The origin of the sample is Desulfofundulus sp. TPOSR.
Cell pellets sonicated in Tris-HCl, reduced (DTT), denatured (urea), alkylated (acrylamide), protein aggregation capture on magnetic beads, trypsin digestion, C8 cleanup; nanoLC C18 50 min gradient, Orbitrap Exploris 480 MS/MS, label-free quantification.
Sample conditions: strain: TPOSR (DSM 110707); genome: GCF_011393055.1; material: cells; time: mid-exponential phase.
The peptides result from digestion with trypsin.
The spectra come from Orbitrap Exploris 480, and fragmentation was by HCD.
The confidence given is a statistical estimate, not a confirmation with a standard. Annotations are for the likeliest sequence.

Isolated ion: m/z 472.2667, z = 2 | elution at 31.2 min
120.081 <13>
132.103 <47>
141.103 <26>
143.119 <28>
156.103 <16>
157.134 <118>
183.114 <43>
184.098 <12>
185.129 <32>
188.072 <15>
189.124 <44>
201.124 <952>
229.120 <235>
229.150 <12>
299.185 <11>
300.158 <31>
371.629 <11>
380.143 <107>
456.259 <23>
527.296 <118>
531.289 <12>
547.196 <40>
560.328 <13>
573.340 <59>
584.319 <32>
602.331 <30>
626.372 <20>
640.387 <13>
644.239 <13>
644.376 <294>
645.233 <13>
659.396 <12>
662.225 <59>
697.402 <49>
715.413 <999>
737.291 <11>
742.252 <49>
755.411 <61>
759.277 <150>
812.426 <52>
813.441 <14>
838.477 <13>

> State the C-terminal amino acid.
Leucine or isoleucine (L/I)

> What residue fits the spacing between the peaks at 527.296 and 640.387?
The separation is 113.091, consistent with leucine or isoleucine (L/I) at residue mass 113.084.

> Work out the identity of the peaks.
y1 = 132.103, LA-CO internal = 157.134, LA internal = 185.129, y2 = 189.124, a2 = 201.124, b2 = 229.120, AAR internal = 299.185, b3 = 300.158, ARLD internal = 456.259, b5 = 527.296, y5 = 573.340, y6-H2O = 626.372, b6 = 640.387, y6 = 644.376, y7-H2O = 697.402, y7 = 715.413, b7 = 755.411, b8 = 812.426

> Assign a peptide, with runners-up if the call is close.
* DLAARLDGL, high